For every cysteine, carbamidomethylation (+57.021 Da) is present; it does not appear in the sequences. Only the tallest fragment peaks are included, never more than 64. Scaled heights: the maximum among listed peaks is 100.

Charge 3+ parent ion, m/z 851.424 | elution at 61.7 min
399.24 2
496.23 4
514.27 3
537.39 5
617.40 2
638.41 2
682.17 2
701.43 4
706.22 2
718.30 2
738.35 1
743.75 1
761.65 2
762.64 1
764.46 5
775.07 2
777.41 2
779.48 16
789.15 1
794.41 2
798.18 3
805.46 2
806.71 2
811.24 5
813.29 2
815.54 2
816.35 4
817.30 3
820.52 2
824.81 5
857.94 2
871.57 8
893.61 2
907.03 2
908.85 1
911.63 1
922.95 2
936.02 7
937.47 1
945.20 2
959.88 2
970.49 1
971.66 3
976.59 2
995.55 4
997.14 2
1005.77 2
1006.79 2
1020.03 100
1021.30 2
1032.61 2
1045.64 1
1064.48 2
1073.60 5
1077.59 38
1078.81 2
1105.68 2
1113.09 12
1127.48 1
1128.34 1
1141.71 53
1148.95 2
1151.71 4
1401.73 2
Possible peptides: {"GGGVGADPAEALRPACPPDYT[Formyl]LALR": "medium, 80%"}
Neutral mass: 2551.250 Da
Peak annotations:
496.23 → b(7)-H2O
514.27 → b(7)
537.39 → y(9)(2+)
701.43 → y(12)(2+)
764.46 → y(6)
779.48 → y(13)(2+)
871.57 → y(15)(2+)
936.02 → y(16)(2+)
971.66 → y(17)(2+)
976.59 → y(8)
995.55 → b(12)
1020.03 → y(18)(2+)
1073.60 → y(9)
1077.59 → y(19)(2+)
1113.09 → y(20)(2+)
1141.71 → y(21)(2+)
1151.71 → b(13)
1401.73 → y(12)

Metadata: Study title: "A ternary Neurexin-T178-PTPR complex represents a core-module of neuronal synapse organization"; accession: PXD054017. Species in the dataset: Mus musculus and Rattus norvegicus. The sample: material: brain membrane fraction; treatment: affinity purification with anti-GBRA1; method: Orbitrap Elite, CID top10. Digested with trypsin. The fragment scans are low resolution (about ±0.5 m/z).